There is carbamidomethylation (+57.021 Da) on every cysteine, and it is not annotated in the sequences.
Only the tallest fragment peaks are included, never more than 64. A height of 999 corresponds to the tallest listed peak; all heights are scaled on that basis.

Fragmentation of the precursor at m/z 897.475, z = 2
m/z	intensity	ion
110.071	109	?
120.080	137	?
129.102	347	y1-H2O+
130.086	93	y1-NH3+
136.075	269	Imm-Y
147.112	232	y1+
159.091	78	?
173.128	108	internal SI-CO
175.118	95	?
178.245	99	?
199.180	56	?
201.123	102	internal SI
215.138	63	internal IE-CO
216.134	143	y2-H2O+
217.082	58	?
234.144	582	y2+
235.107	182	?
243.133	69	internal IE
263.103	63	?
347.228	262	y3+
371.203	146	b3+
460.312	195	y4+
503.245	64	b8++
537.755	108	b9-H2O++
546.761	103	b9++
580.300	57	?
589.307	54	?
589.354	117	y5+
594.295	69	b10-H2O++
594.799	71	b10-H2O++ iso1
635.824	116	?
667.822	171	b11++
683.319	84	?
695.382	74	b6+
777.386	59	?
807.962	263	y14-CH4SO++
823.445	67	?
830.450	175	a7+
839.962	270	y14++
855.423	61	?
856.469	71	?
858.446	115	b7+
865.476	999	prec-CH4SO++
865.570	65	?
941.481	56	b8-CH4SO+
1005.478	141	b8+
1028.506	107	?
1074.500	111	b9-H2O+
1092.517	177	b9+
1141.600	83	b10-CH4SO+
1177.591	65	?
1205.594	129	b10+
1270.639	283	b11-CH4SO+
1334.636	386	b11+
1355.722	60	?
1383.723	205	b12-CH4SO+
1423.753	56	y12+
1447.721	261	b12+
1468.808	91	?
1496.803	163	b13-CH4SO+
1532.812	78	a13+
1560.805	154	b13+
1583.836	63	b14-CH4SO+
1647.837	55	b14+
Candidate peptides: {"DVRPINYM(ox)SIELLSK": "99%"}
Molecular formula: C79H132N20O25S | Intensity explained: 81% | Bond coverage: 11 of 14 | Observed mass: 1792.935 Da

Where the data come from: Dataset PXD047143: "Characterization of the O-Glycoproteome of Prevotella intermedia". Sample: Prevotella intermedia ATCC 25611 = DSM 20706. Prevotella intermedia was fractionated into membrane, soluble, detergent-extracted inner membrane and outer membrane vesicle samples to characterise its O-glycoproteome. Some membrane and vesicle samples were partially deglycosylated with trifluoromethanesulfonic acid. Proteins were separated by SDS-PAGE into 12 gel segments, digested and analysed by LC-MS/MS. Conditions of this sample: strain: ATCC 25611. Protease for the digest: trypsin. The instrument in this experiment was Orbitrap Fusion Lumos.